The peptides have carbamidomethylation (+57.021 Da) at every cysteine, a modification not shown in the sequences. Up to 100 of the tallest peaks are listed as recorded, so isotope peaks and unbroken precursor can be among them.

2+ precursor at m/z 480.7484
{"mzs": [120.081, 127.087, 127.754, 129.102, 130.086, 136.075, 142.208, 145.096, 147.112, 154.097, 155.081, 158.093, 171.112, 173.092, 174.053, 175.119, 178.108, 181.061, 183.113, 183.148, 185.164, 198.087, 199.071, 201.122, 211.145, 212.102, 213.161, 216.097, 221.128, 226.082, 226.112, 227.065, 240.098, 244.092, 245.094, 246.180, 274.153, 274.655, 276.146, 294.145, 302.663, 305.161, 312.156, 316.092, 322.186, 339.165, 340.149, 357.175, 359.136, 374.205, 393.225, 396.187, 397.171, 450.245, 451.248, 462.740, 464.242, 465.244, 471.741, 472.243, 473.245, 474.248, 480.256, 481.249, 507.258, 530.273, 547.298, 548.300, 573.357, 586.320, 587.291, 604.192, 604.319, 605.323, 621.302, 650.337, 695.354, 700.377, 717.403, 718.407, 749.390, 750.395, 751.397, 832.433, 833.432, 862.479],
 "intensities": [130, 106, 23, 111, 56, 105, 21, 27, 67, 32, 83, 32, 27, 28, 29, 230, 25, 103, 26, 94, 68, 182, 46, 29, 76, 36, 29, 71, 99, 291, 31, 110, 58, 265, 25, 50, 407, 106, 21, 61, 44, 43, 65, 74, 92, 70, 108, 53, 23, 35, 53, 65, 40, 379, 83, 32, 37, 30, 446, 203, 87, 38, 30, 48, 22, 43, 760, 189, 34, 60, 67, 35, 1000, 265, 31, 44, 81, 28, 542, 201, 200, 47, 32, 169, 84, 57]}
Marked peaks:
120.081 → Imm-F
127.087 → internal-GP-CO
155.081 → internal-GP
158.093 → y1-NH3+
171.112 → internal-LG
175.119 → y1+
212.102 → internal-GPG
216.097 → a2+
226.082 → b2-H2O+
227.065 → b2-NH3+
244.092 → b2+
245.094 → b2+ M+1
274.153 → y5++
274.655 → y5++ M+1
294.145 → y6-NH3++
302.663 → y6++
305.161 → y2-NH3+
322.186 → y2+
339.165 → b3-H2O+
340.149 → b3-NH3+
357.175 → b3+
393.225 → y3+
396.187 → b4-H2O+
397.171 → b4-NH3+
450.245 → y4+
451.248 → y4+ M+1
471.741 → parent-H2O++
472.243 → parent-H2O++ M+1
530.273 → y5-NH3+
547.298 → y5+
548.300 → y5+ M+1
587.291 → y6-NH3+
604.319 → y6+
605.323 → y6+ M+1
621.302 → b7-H2O+
700.377 → y7-NH3+
717.403 → y7+
718.407 → y7+ M+1
832.433 → y8+
833.432 → y8+ M+1
Top candidate: QDLGPGAFR [99%]
Modifications: none | Formula: C42H65N13O13 | Error: -0.2 ppm | Explained intensity: 73% | Backbone bonds with an ion: 8 of 8 | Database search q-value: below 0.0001 | Protein's organism: Homo sapiens | Cleavage: one end was not made by the enzyme | Order not shown by the fragments: none

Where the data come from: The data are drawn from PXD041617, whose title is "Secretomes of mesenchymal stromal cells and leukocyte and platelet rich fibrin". Sample organism: Homo sapiens. Sample details: material: L-PRF conditioned medium; extract: conditioned medium, 3 kDa ultrafiltration. The peptides result from digestion with trypsin. Run on LTQ Orbitrap Elite, fragmented with HCD.